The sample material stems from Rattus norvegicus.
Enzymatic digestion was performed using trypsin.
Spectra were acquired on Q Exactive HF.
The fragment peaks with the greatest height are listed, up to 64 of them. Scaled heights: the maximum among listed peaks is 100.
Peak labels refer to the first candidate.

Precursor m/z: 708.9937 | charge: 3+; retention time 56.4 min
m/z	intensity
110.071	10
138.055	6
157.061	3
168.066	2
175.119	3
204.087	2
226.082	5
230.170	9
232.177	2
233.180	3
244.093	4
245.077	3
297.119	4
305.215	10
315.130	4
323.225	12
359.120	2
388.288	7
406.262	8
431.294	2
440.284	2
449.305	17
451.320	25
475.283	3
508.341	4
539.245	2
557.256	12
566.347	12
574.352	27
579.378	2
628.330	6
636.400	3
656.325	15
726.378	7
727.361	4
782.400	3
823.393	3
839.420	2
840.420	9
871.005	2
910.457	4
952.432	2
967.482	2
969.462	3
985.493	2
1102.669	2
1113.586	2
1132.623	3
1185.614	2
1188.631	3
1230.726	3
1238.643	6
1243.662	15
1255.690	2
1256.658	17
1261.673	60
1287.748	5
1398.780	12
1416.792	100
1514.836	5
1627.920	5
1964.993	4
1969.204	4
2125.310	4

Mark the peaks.
y1+ +K[TMTpro] (451.320) | y2+ +D (566.347) | y3+ +C[Carbamidomethyl] (726.378) | y4+ +N (840.420) | y5+ +E (969.462) | b1+ +[TMTpro]-T (406.262) | b2+ +C[Trioxidation] (557.256) | b3+ +V (656.325) | b4+ +A (727.361) | y4-NH3+ (823.393) | y5-NH3+ (952.432) | b2-H2O+ (539.245) | a3+ (628.330) | internal ENA-H2O (297.119) | internal ENA (315.130) | internal DEN (359.120) | whole tag (305.215)

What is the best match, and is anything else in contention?
- [TMTpro]-TC[Trioxidation]VADENAENC[Carbamidomethyl]DK[TMTpro] (fairly confident)

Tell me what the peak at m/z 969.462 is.
The signal at m/z 969.462 is annotated y5+: the last 5 residues (ENCDK), charge 1+.

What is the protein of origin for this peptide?
Albumin (Alb, P02770), residues 76 to 88.

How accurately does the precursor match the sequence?
Calculated m/z: 708.9938; error: -0.2 ppm.